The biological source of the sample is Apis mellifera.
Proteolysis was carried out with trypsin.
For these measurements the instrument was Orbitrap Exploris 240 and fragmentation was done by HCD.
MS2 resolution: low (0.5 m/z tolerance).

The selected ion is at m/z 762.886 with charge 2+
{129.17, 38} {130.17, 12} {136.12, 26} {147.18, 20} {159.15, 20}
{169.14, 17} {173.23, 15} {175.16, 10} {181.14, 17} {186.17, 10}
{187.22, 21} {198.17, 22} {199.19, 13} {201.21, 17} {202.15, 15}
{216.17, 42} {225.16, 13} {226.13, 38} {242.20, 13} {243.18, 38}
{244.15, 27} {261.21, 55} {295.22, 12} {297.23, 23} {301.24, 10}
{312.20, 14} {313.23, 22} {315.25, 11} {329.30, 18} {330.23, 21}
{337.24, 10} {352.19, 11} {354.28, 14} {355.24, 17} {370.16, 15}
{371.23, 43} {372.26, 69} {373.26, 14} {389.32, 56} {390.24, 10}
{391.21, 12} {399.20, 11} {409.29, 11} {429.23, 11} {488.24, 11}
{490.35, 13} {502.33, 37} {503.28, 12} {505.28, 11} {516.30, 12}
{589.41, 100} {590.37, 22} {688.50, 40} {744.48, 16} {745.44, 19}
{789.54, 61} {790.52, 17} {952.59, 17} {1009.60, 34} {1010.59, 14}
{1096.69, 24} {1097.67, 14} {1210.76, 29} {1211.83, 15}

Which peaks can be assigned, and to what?
129.17: y1-H2O | 136.12: immonium Y | 147.18: y1 | 159.15: a2 | 169.14: b2-H2O | 187.22: b2 | 243.18: y2-H2O | 261.21: y2 | 297.23: b3-H2O | 315.25: b3 | 371.23: y3-H2O | 372.26: y3-NH3 | 373.26: y3-NH3 isotope | 389.32: y3 | 390.24: y3 isotope | 429.23: b4 | 488.24: a5 | 502.33: y4 | 503.28: y4 isotope | 516.30: b5 | 589.41: y5 | 590.37: y5 isotope | 688.50: y6 | 789.54: y7 | 790.52: y7 isotope | 952.59: y8 | 1009.60: y9 | 1010.59: y9 isotope | 1096.69: y10 | 1097.67: y10 isotope | 1210.76: y11 | 1211.83: y11 isotope

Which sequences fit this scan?
1. VSQNSGYTVSIQNK	99%

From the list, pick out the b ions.
b2, b3, b4 and b5.